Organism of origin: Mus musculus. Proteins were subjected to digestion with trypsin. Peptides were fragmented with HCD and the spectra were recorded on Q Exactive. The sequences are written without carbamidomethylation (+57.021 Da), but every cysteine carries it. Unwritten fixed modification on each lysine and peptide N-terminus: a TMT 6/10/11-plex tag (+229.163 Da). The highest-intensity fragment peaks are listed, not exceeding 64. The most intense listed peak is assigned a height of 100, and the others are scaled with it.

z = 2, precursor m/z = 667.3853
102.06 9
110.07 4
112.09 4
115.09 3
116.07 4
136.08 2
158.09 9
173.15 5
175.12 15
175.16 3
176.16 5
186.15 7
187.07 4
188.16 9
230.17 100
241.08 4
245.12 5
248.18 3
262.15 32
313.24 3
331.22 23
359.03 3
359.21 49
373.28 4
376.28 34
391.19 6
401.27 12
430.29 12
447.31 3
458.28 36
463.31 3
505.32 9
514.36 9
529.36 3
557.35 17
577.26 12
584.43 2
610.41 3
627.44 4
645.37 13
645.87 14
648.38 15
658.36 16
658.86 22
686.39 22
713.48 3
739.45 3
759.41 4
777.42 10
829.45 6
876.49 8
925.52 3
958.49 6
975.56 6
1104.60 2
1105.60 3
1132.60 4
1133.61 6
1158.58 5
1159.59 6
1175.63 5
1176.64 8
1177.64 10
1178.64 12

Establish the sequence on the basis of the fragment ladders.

The neutral mass is 1332.756 Da for the 2+ precursor at m/z 667.3853.

y series read C-terminus first; origin at water plus a proton (19.018):
y1 376.28: +357.26 = K(+229.16)
y2 505.32: +129.04 = E
y3 648.38: +143.06 = E(+14.02)
y4 777.42: +129.04 = E
y5 876.49: +99.07 = V
y6 975.56: +99.07 = V
Beyond the last y ion, up to the whole peptide (MH+): 358.20 = E with the terminal +229.16

With a proton (1.007) as the starting point, the b ladder from the N-terminus reads:
b1 359.21: +358.20 = E with the terminal +229.16
b2 458.28: +99.07 = V
b3 557.35: +99.07 = V
b4 686.39: +129.04 = E
b5 829.45: +143.06 = E(+14.02)
b6 958.49: +129.04 = E
From: last b ion; to: whole peptide (MH+ - H2O); difference: 357.26 = K(+229.16)

Assigned peptide EVVEE(+14.02)EK, theoretical mass 1332.754 Da.

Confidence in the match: strong, 90%
Labelled peaks: 102.06 (immonium E), 230.17 (intact tag), 331.22 (a1), 359.21 (b1), 376.28 (y1), 430.29 (a2), 458.28 (b2), 505.32 (y2), 529.36 (a3), 557.35 (b3), 648.38 (y3), 686.39 (b4), 759.41 (y4-H2O), 777.42 (y4), 829.45 (b5), 876.49 (y5), 958.49 (b6), 975.56 (y6)